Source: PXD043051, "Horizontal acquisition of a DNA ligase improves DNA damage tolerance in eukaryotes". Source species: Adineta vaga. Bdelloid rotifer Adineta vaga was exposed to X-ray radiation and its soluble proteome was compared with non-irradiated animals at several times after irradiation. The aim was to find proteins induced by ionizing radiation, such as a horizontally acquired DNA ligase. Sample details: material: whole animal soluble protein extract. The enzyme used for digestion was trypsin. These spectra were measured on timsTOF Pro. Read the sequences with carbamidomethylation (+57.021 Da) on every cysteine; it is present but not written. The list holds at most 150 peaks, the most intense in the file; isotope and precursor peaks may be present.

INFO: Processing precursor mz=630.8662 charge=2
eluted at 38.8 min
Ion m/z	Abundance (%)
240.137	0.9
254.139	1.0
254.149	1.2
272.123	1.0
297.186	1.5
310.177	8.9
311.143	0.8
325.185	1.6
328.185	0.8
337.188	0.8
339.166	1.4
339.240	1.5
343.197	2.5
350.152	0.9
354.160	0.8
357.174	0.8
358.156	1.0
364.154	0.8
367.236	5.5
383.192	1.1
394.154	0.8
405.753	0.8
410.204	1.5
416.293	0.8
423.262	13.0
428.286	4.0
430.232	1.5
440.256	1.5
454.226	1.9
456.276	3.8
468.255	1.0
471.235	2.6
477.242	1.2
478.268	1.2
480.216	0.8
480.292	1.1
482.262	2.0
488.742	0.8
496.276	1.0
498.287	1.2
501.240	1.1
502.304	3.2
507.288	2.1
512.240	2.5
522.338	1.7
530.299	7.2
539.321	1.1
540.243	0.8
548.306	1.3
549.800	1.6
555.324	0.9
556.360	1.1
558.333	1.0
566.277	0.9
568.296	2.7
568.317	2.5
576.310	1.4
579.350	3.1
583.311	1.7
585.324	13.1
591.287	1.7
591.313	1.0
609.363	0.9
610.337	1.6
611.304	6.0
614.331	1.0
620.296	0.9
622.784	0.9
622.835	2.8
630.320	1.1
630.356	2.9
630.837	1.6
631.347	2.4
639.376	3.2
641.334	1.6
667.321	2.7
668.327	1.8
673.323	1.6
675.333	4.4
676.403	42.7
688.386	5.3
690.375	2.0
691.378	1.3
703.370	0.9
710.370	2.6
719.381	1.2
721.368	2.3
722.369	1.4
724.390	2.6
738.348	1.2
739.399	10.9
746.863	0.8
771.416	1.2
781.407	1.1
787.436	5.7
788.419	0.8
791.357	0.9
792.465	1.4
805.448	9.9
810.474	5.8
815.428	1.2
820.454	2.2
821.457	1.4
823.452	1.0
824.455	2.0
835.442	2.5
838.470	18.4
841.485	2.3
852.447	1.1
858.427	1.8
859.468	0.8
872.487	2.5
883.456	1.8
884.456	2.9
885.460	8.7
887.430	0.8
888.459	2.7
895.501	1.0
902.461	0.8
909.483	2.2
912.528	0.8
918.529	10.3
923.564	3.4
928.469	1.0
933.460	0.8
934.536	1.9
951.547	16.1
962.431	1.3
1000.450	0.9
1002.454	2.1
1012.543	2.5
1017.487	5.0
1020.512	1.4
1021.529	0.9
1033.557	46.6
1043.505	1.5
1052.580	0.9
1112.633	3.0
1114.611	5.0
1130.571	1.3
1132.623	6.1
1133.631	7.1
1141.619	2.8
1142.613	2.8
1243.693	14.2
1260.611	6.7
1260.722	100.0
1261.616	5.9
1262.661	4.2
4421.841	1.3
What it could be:
1) KVDLEPGVIYK, 99%
Calculated mass: 1259.7125 Da
Precursor mass error: +4.2 ppm
Backbone bonds with an ion: 10 of 10
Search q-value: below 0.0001
Order not fixed by the main ion series: none
Identified fragments:
y2: 310.177
y3: 423.262
y5: 579.350
y6: 676.403
y7: 805.448
y8: 918.529
y9: 1033.557
y10: 1132.623
b3: 343.197
b4: 456.276
b5: 585.324
b7: 739.399
b8: 838.470
b9: 951.547
b10: 1114.611
y7-H2O: 787.436
y7-NH3: 788.419
b3-H2O: 325.185
b5-NH3: 568.296
b8-H2O: 820.454
b9-NH3: 934.536
a4: 428.286
a8: 810.474
precursor: 1260.722
internal PGV: 254.149
internal VDL: 328.185
internal PGVI: 367.236
internal EPGV: 383.192
internal PGVIY: 530.299
b8-H2O M+1: 821.457
y10 M+1: 1133.631